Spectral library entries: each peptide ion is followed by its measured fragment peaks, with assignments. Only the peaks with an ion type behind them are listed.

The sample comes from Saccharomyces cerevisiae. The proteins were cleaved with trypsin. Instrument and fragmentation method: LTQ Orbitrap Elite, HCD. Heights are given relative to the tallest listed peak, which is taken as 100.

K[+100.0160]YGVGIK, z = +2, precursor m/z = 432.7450
129.1025	10	y1-H2O
130.0865	7	y1-NH3
136.0757	11	Imm-Y
147.1131	21	y1
201.1238	10	a1
214.1182	2	int GVG
221.0933	5	int YG
260.1965	5	y2
299.2086	4	y3-H2O
317.2184	19	y3
327.2054	3	int GVGI
364.1870	63	a2
374.1731	3	b2-H2O
392.1821	16	b2
416.2875	6	y4
423.7398	22	precursor-H2O²⁺
449.2044	13	b3
473.3086	100	y5
520.2754	4	a4
548.2729	5	b4
577.2992	3	a5
587.2822	5	b5-H2O
605.2963	9	b5
636.3722	77	y6
690.3842	6	a6
700.3666	3	b6-H2O
718.3752	5	b6
ID confidence: confident, 99%

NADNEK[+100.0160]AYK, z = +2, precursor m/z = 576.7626
147.1125	15	y1
158.0927	38	a2
186.0873	41	b2
283.1057	4	b3-H2O
301.1147	7	b3
310.1760	18	y2
381.2133	16	y3
519.7404	7	y8²⁺
568.2510	13	precursor-NH3²⁺
738.3726	11	y5
852.4094	34	y6
967.4377	100	y7
ID confidence: confident, 99%

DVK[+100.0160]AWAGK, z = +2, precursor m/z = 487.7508
129.1017	5	y1-H2O
187.1082	54	a2
204.1342	16	y2
215.1024	13	b2
275.1717	13	y3
300.1542	7	int K[+100.0160]A
380.7029	20	y6²⁺
425.2057	4	b3-H2O
430.2387	8	y7²⁺
443.2145	11	b3
461.2511	14	y4
514.2491	3	b4
532.2886	46	y5
760.4009	100	y6
ID confidence: confident, 99%